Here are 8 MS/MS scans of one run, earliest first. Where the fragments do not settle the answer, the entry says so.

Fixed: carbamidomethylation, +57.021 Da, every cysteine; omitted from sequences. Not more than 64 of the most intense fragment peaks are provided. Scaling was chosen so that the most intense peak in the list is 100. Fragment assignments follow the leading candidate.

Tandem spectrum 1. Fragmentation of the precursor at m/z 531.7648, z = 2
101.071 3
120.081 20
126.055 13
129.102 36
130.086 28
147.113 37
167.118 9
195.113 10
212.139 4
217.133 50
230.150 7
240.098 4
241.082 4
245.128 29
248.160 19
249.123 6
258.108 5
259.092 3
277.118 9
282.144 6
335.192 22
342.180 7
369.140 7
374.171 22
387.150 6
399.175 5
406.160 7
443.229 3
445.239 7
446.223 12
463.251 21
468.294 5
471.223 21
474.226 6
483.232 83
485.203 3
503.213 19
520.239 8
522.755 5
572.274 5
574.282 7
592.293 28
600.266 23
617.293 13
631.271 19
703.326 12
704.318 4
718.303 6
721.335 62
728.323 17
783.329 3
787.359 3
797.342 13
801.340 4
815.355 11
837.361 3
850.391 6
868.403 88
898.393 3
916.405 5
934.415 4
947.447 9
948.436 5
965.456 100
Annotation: [(101.071, "Imm-Q"), (120.081, "Imm-F"), (129.102, "y1-H2O"), (130.086, "y1-NH3"), (147.113, "y1"), (167.118, "a2"), (195.113, "b2"), (217.133, "int PF-CO"), (230.150, "y2-H2O"), (240.098, "int EQ-H2O"), (241.082, "int EE-H2O"), (245.128, "int PF"), (248.160, "y2"), (249.123, "int FE-CO"), (258.108, "int EQ"), (259.092, "int EE"), (277.118, "int FE"), (335.192, "y3"), (342.180, "b3"), (369.140, "int EEQ-H2O"), (374.171, "int PFE"), (387.150, "int EEQ"), (406.160, "int FEE"), (443.229, "a4"), (445.239, "y4-H2O"), (446.223, "y4-NH3"), (463.251, "y4"), (471.223, "b4"), (474.226, "y8-H2O(2+)"), (483.232, "y8(2+)"), (503.213, "int PFEE"), (522.755, "precursor-H2O(2+)"), (572.274, "a5"), (574.282, "y5-H2O"), (592.293, "y5"), (600.266, "b5"), (631.271, "int PFEEQ"), (703.326, "y6-H2O"), (718.303, "int PFEEQS"), (721.335, "y6"), (728.323, "b6"), (787.359, "a7"), (797.342, "b7-H2O"), (815.355, "b7"), (850.391, "y7-H2O"), (868.403, "y7"), (898.393, "b8-H2O"), (916.405, "b8"), (947.447, "y8-H2O"), (948.436, "y8-NH3"), (965.456, "y8")]
Putative peptide: PPFEEQSTK, probable
Precursor error: +11.4 ppm
Neutral mass: 1061.515 Da
Cleavage: one end was not made by the enzyme

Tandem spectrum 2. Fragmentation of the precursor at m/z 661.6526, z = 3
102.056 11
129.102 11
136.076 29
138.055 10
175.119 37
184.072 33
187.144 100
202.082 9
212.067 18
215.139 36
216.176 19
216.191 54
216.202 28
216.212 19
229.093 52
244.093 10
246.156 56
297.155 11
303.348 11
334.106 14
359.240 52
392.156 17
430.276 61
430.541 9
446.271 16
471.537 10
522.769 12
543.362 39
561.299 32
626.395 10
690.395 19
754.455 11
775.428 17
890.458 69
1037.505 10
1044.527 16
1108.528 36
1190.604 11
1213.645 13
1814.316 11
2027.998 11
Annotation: [(102.056, "Imm-E"), (136.076, "Imm-Y"), (175.119, "y1"), (184.072, "int GGS-H2O"), (202.082, "int GGS"), (212.067, "b2-NH3"), (229.093, "b2"), (244.093, "int GGE"), (246.156, "y2"), (359.240, "y3"), (392.156, "b3"), (430.276, "y4"), (543.362, "y5"), (626.395, "y6-CH4SO"), (690.395, "y6"), (754.455, "y7-CH4SO")]
Putative peptide: NNYGGSLSGGEQQM[Oxidation]LAIAR picked at isotope +1, probable
Neutral mass: 1981.936 Da (M+1 peak)

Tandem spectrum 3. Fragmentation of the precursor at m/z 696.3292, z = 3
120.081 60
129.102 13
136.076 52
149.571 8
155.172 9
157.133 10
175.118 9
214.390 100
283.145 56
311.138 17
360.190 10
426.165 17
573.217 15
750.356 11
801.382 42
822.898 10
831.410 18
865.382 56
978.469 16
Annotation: [(120.081, "Imm-F"), (136.076, "Imm-Y"), (175.118, "y1"), (283.145, "a2"), (311.138, "b2"), (426.165, "b3"), (750.356, "y6"), (801.382, "y7-CH4SO"), (822.898, "y15-NH3(2+)"), (831.410, "y15(2+)"), (865.382, "y7"), (978.469, "y8")]
Putative peptide: FYDPSSGEILIN[Deamidated]GENM[Oxidation]KR, probable
Precursor error: -0.9 ppm
Neutral mass: 2085.966 Da

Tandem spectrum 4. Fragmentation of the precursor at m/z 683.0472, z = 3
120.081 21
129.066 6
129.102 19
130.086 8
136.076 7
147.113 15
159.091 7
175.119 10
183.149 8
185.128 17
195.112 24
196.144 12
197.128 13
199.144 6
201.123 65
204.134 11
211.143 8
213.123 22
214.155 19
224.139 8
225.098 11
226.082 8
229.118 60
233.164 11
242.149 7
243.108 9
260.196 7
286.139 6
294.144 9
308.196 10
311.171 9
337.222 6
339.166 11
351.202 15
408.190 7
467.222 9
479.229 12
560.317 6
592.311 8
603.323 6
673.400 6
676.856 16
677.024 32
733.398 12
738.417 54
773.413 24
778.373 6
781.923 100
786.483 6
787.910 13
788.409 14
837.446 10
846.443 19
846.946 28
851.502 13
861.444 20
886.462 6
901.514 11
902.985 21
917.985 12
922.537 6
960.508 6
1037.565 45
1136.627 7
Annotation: [(120.081, "Imm-F"), (129.102, "y1-H2O"), (130.086, "y1-NH3"), (147.113, "y1"), (159.091, "Imm-W"), (214.155, "a2"), (224.139, "b2-H2O"), (242.149, "b2"), (260.196, "y2"), (337.222, "b3-H2O"), (560.317, "y4"), (673.400, "y5"), (773.413, "y13(2+)"), (786.483, "y6"), (846.946, "y14(2+)"), (886.462, "b8-H2O"), (901.514, "y7")]
Putative peptide: QIIFSTVN[Deamidated]NKDIINWLK, possible / QIIFSTVNN[Deamidated]KDIINWLK, possible
Positional isomers that this scan does not fully resolve.
Neutral mass: 2046.120 Da

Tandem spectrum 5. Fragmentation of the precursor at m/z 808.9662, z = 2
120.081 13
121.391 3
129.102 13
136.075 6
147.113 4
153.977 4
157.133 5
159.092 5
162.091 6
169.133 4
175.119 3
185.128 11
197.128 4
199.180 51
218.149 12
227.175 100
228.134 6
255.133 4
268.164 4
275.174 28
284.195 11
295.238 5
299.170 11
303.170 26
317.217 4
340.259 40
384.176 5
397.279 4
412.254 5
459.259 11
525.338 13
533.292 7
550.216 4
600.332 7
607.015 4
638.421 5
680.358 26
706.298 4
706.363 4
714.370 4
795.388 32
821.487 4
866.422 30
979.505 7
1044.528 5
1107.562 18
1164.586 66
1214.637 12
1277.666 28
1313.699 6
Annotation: [(120.081, "Imm-F"), (129.102, "y1-H2O"), (147.113, "y1"), (157.133, "int AI-CO"), (185.128, "int AI"), (199.180, "a2"), (218.149, "y2"), (227.175, "b2"), (228.134, "int IGG"), (284.195, "int IIG"), (299.170, "int IGGA"), (317.217, "y3"), (340.259, "b3"), (397.279, "int LIIG"), (533.292, "y5"), (638.421, "b7"), (680.358, "y6"), (795.388, "y7"), (866.422, "y8"), (979.505, "y9"), (1107.562, "y11"), (1164.586, "y12"), (1277.666, "y13")]
Putative peptide: ILIIGGAIAN[Deamidated]FTDVAK, confident
Precursor error: -0.4 ppm
Neutral mass: 1615.918 Da

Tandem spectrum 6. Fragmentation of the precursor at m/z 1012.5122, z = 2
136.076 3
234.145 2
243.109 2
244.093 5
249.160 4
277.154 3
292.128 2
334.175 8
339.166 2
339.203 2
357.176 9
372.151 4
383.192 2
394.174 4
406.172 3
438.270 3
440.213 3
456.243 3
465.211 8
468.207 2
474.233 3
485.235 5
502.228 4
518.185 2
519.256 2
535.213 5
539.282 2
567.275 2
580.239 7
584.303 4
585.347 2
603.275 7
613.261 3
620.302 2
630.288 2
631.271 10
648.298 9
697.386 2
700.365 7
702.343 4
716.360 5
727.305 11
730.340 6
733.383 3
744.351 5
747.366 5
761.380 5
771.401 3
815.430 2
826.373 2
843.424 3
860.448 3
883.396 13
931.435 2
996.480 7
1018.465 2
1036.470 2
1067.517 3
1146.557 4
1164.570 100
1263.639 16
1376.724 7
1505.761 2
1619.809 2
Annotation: no ion series assigned
Putative peptide: not identified
Neutral mass: 2023.010 Da

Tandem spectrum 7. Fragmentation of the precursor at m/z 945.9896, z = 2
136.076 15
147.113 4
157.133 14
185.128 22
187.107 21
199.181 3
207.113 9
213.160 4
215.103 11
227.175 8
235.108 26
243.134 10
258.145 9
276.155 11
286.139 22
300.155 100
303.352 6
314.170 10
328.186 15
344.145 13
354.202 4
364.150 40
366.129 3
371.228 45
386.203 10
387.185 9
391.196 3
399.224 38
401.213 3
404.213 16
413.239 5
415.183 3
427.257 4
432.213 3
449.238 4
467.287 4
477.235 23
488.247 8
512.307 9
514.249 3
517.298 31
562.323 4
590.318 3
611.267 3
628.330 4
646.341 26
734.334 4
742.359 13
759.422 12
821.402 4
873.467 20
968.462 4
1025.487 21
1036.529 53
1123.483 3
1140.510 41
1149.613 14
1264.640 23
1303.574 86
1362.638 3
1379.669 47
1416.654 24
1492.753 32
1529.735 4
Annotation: no ion series assigned
Putative peptide: no confident match
Neutral mass: 1889.965 Da

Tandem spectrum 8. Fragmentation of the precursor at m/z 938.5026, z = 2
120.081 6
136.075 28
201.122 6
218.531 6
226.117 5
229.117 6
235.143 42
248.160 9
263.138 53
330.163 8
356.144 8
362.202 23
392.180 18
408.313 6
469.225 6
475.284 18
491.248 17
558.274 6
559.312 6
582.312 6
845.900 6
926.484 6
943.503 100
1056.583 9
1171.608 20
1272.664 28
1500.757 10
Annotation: [(136.075, "Imm-Y"), (201.122, "int LD-CO"), (229.117, "int LD"), (235.143, "a2"), (248.160, "y2"), (263.138, "b2"), (330.163, "int DLT"), (356.144, "int PED[Methyl]"), (362.202, "y3"), (392.180, "int YLD"), (469.225, "int IPED[Methyl]"), (475.284, "y4"), (491.248, "b4"), (582.312, "int PED[Methyl]II"), (926.484, "y8-NH3"), (943.503, "y8"), (1056.583, "y9"), (1171.608, "y10"), (1272.664, "y11"), (1500.757, "y13")]
Putative peptide: VYLDLTDIPED[Methyl]IINTK, possible / VYLDLTDIPE[Methyl]DIINTK, unlikely
Positional isomers that this scan does not fully resolve.
Neutral mass: 1874.991 Da

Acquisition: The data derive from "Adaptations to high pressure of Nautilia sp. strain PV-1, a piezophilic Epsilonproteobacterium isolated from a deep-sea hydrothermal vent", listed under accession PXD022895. Sample organism: Nautilia sp. PV-1. The digestion used trypsin. Spectra were acquired on Q Exactive HF.